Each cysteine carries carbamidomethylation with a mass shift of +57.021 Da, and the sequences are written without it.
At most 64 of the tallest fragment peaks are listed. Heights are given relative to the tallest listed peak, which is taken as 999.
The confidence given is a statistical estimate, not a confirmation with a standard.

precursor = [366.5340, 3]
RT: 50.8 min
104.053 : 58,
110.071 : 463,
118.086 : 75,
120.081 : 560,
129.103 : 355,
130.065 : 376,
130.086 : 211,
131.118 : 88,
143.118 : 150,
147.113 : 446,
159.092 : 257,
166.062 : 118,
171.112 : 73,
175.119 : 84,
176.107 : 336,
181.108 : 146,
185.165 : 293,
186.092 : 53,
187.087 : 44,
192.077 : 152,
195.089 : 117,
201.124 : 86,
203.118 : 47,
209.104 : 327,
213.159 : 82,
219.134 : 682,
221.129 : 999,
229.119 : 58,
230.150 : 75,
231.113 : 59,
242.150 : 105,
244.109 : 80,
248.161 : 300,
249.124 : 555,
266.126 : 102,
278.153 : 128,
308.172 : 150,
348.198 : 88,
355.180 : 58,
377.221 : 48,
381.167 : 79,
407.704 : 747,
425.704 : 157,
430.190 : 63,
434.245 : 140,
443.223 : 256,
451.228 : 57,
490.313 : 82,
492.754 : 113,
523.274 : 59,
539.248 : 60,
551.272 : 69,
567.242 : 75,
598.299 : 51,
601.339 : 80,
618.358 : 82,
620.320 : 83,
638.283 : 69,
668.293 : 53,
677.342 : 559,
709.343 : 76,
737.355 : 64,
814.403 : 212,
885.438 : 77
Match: IVAHGWWTK
Match confidence: firm, 99%
Alternatives: none close
Mods: none
Formula: C54H76N14O11
Mass error: -1.5 ppm
Explained intensity: 43%
Bond coverage: 8 of 8
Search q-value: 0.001
Observed mass: 1096.580 Da
Peak assignments: 147.113 [y1]; 248.161 [y2]; 434.245 [y3]; 620.320 [y4]; 677.342 [y5]; 814.403 [y6]; 407.704 [y6++]; 885.438 [y7]; 443.223 [y7++]; 492.754 [y8++]; 213.159 [b2]; 129.103 [y1-H2O]; 130.086 [y1-NH3]; 230.150 [y2-H2O]; 185.165 [a2]; 266.126 [AHG internal]; 308.172 [VAH internal]; 381.167 [HGW internal]; 430.190 [GWW internal]; 110.071 [immonium H]; 159.092 [immonium W]

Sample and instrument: Recorded for this sample: organism: Blastocrithidia nonstop; strain: p57; material: cells; extract: tryptic peptides (FASP). The proteins were cleaved with trypsin. MS instrument: LTQ Orbitrap Elite | fragmentation: HCD.